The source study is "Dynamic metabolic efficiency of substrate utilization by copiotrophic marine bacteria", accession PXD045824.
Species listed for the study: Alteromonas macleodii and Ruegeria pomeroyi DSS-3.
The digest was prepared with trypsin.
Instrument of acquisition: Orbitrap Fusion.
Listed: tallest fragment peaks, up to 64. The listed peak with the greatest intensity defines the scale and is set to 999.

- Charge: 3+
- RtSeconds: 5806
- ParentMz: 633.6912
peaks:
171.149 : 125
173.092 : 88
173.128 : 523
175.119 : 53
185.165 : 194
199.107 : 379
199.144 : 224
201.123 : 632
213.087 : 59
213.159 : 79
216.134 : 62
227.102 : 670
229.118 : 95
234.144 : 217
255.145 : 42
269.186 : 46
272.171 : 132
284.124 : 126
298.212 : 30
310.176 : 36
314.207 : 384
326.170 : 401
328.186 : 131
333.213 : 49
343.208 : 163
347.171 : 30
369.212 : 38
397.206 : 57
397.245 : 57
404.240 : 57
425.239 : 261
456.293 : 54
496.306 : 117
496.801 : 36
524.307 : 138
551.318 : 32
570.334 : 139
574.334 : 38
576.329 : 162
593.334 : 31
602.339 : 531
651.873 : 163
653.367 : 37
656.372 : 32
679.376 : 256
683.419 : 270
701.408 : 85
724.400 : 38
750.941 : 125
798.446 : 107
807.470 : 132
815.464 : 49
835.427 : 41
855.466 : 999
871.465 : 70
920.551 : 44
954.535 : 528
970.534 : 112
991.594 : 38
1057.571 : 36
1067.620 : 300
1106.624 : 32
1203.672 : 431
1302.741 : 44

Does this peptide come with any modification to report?
No.

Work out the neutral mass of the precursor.
In daltons, 1898.052, from (m/z − 1.00728) × 3.

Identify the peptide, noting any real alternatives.
TAPEVVVPDALKGAAFVSK (confidence 99%)

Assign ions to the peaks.
173.092 = b2, 216.134 = y2-H2O, 234.144 = y2, 284.124 = internal-PDA, 298.212 = internal-VVV, 310.176 = internal-EVV-H2O, 326.170 = internal-PEV, 328.186 = internal-EVV, 333.213 = y3, 347.171 = internal-GAAF, 397.206 = internal-APEV, 404.240 = y8++, 425.239 = internal-PEVV, 524.307 = internal-PEVVV, 551.318 = y5, 576.329 = y17+++, 593.334 = y12-H2O++, 602.339 = y12++, 651.873 = y13++, 679.376 = y7, 701.408 = y14++, 750.941 = y15++, 807.470 = y8, 815.464 = y16++, 920.551 = y9, 991.594 = y10, 1106.624 = y11, 1203.672 = y12, 1302.741 = y13
Looks chimeric with: SILVGDLNIAPR, 2+, precursor 634.37. Ions: 175.119 = y1, 201.123 = b2, 272.171 = y2, 314.207 = b3, 343.208 = y3, 456.293 = y4, 570.334 = y5, 683.419 = y6, 798.446 = y7, 855.466 = y8, 954.535 = y9, 1067.620 = y10